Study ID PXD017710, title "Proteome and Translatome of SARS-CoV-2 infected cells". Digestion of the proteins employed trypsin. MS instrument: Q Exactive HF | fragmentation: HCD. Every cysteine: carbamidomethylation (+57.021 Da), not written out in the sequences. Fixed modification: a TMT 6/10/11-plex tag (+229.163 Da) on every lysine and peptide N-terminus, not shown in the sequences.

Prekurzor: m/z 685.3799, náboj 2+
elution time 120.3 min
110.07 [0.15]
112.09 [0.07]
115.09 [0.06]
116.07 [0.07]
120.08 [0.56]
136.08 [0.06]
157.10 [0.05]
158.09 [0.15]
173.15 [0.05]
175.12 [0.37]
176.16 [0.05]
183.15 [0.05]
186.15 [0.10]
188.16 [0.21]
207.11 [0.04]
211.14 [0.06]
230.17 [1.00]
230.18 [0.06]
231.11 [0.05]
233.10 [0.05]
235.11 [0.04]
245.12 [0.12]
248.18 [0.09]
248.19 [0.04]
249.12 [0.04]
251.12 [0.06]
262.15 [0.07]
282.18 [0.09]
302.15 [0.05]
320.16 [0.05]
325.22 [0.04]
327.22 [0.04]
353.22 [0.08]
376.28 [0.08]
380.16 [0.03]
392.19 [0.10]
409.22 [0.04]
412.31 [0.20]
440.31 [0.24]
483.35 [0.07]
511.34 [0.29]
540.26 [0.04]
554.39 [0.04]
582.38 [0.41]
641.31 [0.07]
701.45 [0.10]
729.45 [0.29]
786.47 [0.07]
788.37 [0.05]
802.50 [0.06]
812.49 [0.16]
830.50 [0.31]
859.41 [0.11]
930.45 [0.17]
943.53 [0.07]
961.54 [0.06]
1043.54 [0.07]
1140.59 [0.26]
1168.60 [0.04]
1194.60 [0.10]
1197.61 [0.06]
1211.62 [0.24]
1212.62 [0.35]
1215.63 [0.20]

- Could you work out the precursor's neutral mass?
  Mass (neutral) 1368.745 Da, computed as (m/z − 1.00728) × 2.

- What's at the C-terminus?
  R, arginine.

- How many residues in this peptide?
  Residues: 10.

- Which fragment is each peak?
  112.09 = immonium R-NH3, 120.08 = immonium F, 158.09 = y1-NH3, 175.12 = y1, 207.11 = int(FS-CO), 230.17 = whole tag, 231.11 = int(FT-H2O), 233.10 = int(TM), 235.11 = int(FS), 245.12 = y2-NH3, 249.12 = int(FT), 262.15 = y2, 302.15 = int(AFT-H2O), 320.16 = int(AFT), 327.22 = b1, 380.16 = int(FTM), 392.19 = y3-NH3, 409.22 = y3, 412.31 = a2, 440.31 = b2, 483.35 = a3, 511.34 = b3, 540.26 = y4, 554.39 = a4, 582.38 = b4, 641.31 = y5, 701.45 = a5, 729.45 = b5, 788.37 = y6, 802.50 = a6, 812.49 = b6-H2O, 830.50 = b6, 859.41 = y7, 930.45 = y8, 943.53 = b7-H2O, 961.54 = b7, 1043.54 = y9

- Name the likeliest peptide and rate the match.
  PLAAFTMFSR
Match probability: 0.99
Close rivals: none close

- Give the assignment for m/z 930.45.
  Identity of m/z 930.45: y8 - the last 8 residues (AAFTMFSR), charge 1+.